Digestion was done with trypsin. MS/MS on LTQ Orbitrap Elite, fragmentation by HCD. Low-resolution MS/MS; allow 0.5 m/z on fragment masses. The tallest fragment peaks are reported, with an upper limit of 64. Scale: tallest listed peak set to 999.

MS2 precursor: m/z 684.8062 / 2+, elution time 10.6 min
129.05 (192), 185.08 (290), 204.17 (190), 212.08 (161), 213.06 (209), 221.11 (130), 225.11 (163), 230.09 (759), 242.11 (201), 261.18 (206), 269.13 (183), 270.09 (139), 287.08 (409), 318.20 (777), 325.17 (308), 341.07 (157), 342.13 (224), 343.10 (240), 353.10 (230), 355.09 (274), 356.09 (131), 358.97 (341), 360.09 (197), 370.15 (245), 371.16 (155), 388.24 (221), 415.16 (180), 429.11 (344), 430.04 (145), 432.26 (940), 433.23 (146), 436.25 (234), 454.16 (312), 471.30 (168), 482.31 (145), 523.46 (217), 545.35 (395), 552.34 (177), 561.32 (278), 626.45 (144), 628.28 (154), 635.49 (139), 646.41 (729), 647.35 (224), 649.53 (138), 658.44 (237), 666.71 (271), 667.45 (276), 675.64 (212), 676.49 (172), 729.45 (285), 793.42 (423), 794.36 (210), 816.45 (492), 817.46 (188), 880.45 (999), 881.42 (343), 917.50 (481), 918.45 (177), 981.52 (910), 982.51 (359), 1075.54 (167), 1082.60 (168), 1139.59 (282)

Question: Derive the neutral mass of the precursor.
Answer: First m/z − 1.00728, then × 2: 1367.598 Da.

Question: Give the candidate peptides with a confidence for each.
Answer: DNGTTSM(+15.99)TLNGGGK (secure)

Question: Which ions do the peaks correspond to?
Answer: [(204.17, "y2+"), (261.18, "y3+"), (318.20, "y4+"), (432.26, "y5+"), (545.35, "y6+"), (646.41, "y7+"), (793.42, "y8+"), (880.45, "y9+"), (981.52, "y10+"), (1082.60, "y11+"), (1139.59, "y12+"), (230.09, "b2+"), (287.08, "b3+"), (388.24, "b4+"), (129.05, "y1-H2O+"), (212.08, "b2-H2O+"), (213.06, "b2-NH3+"), (269.13, "b3-H2O+"), (370.15, "b4-H2O+"), (471.30, "b5-H2O+"), (433.23, "y5+ iso1"), (647.35, "y7+ iso1"), (794.36, "y8+ iso1"), (881.42, "y9+ iso1"), (982.51, "y10+ iso1")]

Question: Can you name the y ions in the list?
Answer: y2, y3, y4, y5, y6, y7, y8, y9, y10, y11 and y12.